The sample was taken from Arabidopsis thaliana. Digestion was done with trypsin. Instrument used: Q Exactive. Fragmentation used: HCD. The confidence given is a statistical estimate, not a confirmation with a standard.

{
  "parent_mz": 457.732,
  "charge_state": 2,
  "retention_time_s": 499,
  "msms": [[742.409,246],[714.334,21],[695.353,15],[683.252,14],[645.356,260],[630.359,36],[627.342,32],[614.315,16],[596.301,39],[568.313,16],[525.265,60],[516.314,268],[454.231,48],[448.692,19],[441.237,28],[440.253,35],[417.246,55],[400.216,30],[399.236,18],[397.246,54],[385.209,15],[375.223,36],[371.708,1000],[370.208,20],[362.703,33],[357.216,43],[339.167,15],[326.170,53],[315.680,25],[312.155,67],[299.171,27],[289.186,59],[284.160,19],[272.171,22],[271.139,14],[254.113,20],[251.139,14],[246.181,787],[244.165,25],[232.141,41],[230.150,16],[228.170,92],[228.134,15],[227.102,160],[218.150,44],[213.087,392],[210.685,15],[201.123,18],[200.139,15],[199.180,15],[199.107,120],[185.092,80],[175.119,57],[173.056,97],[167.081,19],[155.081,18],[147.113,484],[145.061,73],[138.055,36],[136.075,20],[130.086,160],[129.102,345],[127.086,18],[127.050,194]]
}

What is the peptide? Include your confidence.
GDPEVQAAK
Est. probability: 0.99

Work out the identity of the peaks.
147.113 [y1], 218.150 [y2], 289.186 [y3], 417.246 [y4], 516.314 [y5], 645.356 [y6], 742.409 [y7], 371.708 [y7++], 173.056 [b2], 129.102 [y1-H2O], 130.086 [y1-NH3], 200.139 [y2-H2O], 201.123 [y2-NH3], 399.236 [y4-H2O], 400.216 [y4-NH3], 627.342 [y6-H2O], 362.703 [y7-H2O++], 145.061 [a2], 185.092 [int(DP-CO)], 199.107 [int(PE-CO)], 213.087 [int(DP)], 227.102 [int(PE)], 228.134 [int(VQ)], 271.139 [int(QAA)], 299.171 [int(VQA)], 326.170 [int(PEV)], 370.208 [int(VQAA)], 454.231 [int(PEVQ)], 525.265 [int(PEVQA)], 596.301 [int(PEVQAA)]

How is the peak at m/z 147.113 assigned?
What appears at m/z 147.113 is y1, namely the last residue (K), charge 1+.

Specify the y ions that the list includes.
y1, y2, y3, y4, y5, y6 and y7.

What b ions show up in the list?
b2.

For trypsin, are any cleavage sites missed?
The peptide contains none.